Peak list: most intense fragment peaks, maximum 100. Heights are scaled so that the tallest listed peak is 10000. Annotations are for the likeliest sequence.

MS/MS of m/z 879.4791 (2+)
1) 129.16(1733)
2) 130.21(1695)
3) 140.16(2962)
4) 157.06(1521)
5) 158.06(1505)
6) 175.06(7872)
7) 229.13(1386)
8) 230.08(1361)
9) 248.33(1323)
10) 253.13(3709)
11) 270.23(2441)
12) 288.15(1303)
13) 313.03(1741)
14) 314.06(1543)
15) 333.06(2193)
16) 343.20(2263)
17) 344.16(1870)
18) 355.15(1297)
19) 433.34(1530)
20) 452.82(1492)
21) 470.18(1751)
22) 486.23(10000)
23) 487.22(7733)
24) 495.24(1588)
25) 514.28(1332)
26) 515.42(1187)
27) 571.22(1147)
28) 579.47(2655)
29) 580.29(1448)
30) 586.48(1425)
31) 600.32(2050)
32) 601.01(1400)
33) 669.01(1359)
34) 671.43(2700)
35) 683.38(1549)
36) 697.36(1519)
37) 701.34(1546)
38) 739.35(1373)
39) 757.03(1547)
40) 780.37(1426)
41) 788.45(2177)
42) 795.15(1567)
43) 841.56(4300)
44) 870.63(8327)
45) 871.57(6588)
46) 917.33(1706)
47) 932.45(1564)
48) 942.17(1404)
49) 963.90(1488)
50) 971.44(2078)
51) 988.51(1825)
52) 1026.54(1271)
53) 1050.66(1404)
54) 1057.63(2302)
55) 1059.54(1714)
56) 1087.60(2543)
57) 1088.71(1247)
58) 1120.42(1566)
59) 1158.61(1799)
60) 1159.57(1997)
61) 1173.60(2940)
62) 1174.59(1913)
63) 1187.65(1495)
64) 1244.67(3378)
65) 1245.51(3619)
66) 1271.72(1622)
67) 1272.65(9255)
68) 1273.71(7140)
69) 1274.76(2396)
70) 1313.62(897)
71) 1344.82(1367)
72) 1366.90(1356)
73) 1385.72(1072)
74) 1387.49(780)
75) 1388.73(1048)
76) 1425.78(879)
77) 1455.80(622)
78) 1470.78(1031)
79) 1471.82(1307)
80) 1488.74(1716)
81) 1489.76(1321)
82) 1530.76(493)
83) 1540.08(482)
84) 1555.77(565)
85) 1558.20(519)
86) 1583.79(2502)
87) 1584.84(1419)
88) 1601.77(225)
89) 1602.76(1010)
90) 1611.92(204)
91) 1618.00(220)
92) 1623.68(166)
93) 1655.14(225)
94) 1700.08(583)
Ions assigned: 175.06 = y1+ +R; 288.15 = y2+ +I; 600.32 = y5+ +IQA; 671.43 = y6+ +A; 841.56 = y8+ +AV; 1057.63 = y10+ +SE; 1272.65 = y12+ +SQ; 1488.74 = y14+ +TD; 270.23 = b2+ +LR; 486.23 = b4+ +TD; 701.34 = b6+ +SQ; 788.45 = b7+ +S; 917.33 = b8+ +E; 988.51 = b9+ +A; 1087.60 = b10+ +V; 1158.61 = b11+ +A; 1271.72 = b12+ +I; 1470.78 = b14+ +QA; 1583.79 = b15+ +I; 157.06 = y1-H2O+; 253.13 = b2-NH3+; 683.38 = b6-H2O+; 971.44 = b9-NH3+; 343.20 = a3+; 1059.54 = a10+; 1555.77 = a15+; 870.63 = precursor-H2O++; 1088.71 = b10+ M+1; 1273.71 = y12+ M+1; 1489.76 = y14+ M+1; 1584.84 = b15+ M+1
Call: LRTDSQSEAVAIQAIR - 0.99
Calculated monoisotopic mass: 1756.9432 Da
Explained intensity: 48%
Cleavages seen: 11 of 15
Protein: Arf-GAP with GTPase, ANK repeat and PH domain-containing protein 2 (Agap2, Q3UHD9)
Location: 917-932
Order not fixed by the main ion series: L1-R2, T3-D4, S5-Q6, Q13-A14

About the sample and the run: The analysed material came from Mus musculus. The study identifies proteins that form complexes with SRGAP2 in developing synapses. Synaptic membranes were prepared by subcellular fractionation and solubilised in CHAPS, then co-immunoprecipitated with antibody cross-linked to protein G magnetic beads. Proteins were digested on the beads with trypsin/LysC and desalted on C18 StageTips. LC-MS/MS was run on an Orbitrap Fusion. Sample details: strain: Swiss; material: brain synaptic membrane fraction; time: postnatal day 15; extract: co-immunoprecipitation, on-bead tryptic digest. Digestion protease: trypsin. Precursors were fragmented using HCD; instrument: Orbitrap Fusion. Fragments were measured at unit resolution, so match them within 0.5 m/z.